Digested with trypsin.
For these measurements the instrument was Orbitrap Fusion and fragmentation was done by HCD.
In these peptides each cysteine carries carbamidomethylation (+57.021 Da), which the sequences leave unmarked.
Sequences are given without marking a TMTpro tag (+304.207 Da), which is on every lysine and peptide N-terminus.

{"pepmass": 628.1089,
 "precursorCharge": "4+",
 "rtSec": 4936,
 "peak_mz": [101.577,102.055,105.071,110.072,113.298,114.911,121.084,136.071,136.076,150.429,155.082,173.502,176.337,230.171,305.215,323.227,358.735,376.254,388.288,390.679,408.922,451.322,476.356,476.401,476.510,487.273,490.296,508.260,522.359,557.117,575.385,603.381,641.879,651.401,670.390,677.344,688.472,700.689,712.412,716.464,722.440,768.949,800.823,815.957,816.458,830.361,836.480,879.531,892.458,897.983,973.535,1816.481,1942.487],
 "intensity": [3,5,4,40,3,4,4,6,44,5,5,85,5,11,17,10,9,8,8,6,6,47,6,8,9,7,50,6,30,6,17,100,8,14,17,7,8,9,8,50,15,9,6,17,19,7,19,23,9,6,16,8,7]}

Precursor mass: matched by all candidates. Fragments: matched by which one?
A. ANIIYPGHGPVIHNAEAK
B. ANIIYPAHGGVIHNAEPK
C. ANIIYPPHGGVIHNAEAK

Option A. Totals of matched b and y ions: 17 for A, 7 for B and 15 for C.

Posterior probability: 99%
Assignments: E immonium (102.055), H immonium (110.072), Y immonium (136.076), PG internal (155.082), whole tag (305.215), b(1) (376.254), y(1) (451.322), y(6)++ (487.273), b(2) (490.296), y(2) (522.359), a(3) (575.385), b(3) (603.381), y(9)++ (641.879), y(3) (651.401), y(10)++ (670.390), a(4) (688.472), b(11)++ (712.412), b(4) (716.464), y(4) (722.440), b(12)++ (768.949), y(13)++ (815.957), y(13)++ isotope (816.458), y(5) (836.480), b(5) (879.531), y(6) (973.535)